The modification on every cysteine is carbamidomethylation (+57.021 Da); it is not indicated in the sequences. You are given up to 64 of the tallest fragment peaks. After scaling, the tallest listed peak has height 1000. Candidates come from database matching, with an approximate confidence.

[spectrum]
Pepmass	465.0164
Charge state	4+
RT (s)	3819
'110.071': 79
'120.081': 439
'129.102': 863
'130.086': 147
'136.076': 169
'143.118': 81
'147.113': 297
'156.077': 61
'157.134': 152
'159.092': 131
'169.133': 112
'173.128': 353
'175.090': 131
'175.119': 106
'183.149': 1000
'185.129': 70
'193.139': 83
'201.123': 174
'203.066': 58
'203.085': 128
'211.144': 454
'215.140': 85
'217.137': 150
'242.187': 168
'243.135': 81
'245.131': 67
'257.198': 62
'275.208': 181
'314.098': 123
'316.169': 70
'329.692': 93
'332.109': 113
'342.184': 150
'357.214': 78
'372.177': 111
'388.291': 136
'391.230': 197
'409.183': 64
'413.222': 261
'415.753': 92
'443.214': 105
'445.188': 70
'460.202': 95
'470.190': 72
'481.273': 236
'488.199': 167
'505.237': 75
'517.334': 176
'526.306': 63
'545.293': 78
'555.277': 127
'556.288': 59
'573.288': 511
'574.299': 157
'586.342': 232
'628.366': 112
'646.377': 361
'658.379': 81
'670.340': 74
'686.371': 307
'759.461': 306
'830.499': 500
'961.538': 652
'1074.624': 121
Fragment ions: y1-H2O = 129.102; y1-NH3 = 130.086; y1 = 147.113; AI-CO internal = 157.134; MA-CO internal = 175.090; LP-CO internal = 183.149; AI internal = 185.129; DS internal = 203.066; MA internal = 203.085; LP internal = 211.144; EL-CO internal = 215.140; IM-CO internal = 217.137; b2 = 242.187; EL internal = 243.135; IM internal = 245.131; y2-H2O = 257.198; y2 = 275.208; DSE-H2O internal = 314.098; IMA internal = 316.169; DSE internal = 332.109; PIM internal = 342.184; b3 = 357.214; IEE internal = 372.177; y3 = 388.291; y10+++ = 391.230; PIMA internal = 413.222; y7++ = 415.753; AIEE internal = 443.214; KDSE internal = 460.202; y8++ = 481.273; y4 = 517.334; PIMAI internal = 526.306; a5 = 545.293; b5-H2O = 555.277; b5 = 573.288; y10++ = 586.342; y5-H2O = 628.366; y5 = 646.377; a6 = 658.379; b6 = 686.371; y6 = 759.461; y7 = 830.499; y8 = 961.538; y9 = 1074.624
Likeliest peptide: LKDSELPIMAIEELKK (prob. 99%)
PTMs: none
Bonds covered: 13 of 15
Observed mass: 1856.036 Da

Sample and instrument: Digested with trypsin. Fragmentation: HCD; instrument: Orbitrap Exploris 480.